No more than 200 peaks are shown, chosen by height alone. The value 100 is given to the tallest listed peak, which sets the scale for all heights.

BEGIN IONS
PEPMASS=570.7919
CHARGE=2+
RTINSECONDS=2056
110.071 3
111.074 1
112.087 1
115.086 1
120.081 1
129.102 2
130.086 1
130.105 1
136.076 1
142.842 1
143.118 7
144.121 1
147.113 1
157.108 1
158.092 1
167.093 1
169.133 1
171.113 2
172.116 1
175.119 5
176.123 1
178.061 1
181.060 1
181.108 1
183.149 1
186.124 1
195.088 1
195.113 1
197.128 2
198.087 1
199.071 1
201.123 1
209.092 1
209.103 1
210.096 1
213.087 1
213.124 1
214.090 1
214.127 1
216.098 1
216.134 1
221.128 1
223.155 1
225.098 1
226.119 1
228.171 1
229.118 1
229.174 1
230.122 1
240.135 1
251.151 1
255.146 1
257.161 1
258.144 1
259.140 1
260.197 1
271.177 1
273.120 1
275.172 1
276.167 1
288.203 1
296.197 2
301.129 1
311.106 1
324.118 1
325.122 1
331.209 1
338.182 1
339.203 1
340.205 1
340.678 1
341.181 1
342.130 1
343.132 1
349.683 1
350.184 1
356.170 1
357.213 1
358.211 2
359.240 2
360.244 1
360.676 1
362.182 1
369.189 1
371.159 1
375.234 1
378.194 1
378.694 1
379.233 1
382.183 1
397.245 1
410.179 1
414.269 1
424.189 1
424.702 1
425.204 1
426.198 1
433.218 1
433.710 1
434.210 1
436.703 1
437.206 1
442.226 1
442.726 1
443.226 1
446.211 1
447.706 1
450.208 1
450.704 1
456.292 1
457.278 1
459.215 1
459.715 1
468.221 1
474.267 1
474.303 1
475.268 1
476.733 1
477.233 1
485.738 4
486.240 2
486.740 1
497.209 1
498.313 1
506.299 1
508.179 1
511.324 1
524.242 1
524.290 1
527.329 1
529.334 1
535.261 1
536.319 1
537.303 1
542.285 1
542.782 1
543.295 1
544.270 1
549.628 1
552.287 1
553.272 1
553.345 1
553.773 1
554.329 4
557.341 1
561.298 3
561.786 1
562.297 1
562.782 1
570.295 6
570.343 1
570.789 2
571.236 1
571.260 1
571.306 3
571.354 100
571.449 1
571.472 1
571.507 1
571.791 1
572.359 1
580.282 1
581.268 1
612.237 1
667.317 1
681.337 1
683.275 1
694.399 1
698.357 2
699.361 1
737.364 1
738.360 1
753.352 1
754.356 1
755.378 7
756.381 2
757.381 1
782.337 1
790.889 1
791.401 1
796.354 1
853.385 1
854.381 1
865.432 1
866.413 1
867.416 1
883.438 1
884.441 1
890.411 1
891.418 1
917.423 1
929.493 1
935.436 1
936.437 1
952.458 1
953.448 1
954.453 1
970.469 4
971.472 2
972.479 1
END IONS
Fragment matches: 755.378 [y7]; 143.118 [a2]; 175.119 [y1]; 970.469 [y9]; 485.738 [y9++]; 561.298 [y5]; 110.071 [imm H]; 171.113 [b2]; 698.357 [y6]; 756.381 [y7 M+1]; 570.789 [precursor++]; 359.240 [y3]; 971.472 [y9 M+1]; 486.240 [y9++ M+1]; 433.710 [y8-NH3++]; 349.683 [y6++]; 883.438 [y8]; 378.194 [y7++]; 216.098 [internal SQ]; 474.267 [y4]; 562.297 [y5 M+1]; 433.218 [y8-H2O++]; 476.733 [y9-H2O++]; 866.413 [y8-NH3]; 158.092 [y1-NH3]; 552.287 [a6]; 699.361 [y6 M+1]; 258.144 [b3]; 953.448 [y9-NH3]; 201.123 [internal IS]; 884.441 [y8 M+1]; 350.184 [y6++ M+1]; 561.786 [precursor-H2O++]; 477.233 [y9-H2O++ M+1]; 442.226 [y8++]; 434.210 [y8-NH3++ M+1]; 112.087 [imm R-NH3]; 144.121 [a2 M+1]; 195.088 [internal GH]; 378.694 [y7++ M+1]; 369.189 [y7-H2O++]; 410.179 [internal SQGH]; 952.458 [y9-H2O]; 757.381 [y7 M+2]; 360.244 [y3 M+1]; 972.479 [y9 M+2]; 288.203 [y2]; 273.120 [internal SQG]; 157.108 [y1-H2O]; 867.416 [y8-NH3 M+1]; 580.282 [b6]; 240.135 [b3-H2O]; 340.678 [y6-H2O++]; 782.337 [b8]; 442.726 [y8++ M+1]; 954.453 [y9-NH3 M+1]; 225.098 [internal HS]; 486.740 [y9++ M+2]; 737.364 [y7-H2O]; 426.198 [b5-NH3]; 542.285 [y10++]; 853.385 [b9]; 167.093 [internal GH-CO]; 341.181 [y6-H2O++ M+1]; 198.087 [internal SQ-H2O]; 667.317 [b7]; 271.177 [y2-NH3]; 854.381 [b9 M+1]; 172.116 [b2 M+1]; 542.782 [y10++ M+1]; 176.123 [y1 M+1]; 475.268 [y4 M+1]; 544.270 [y5-NH3]; 681.337 [y6-NH3]; 111.074 [imm H M+1]; 865.432 [y8-H2O]; 443.226 [y8++ M+2]
Peptide candidates: {"GISQGHSDALR": "confident"}
Elemental formula: C46H77N17O17
Monoisotopic mass: 1139.5683 Da
Backbone bonds with an ion: 10 of 10
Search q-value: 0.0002
Observed mass: 1139.569 Da
Residues the ladder does not order: none

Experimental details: Proteins were subjected to digestion with trypsin. Setup: Orbitrap Exploris 480, HCD.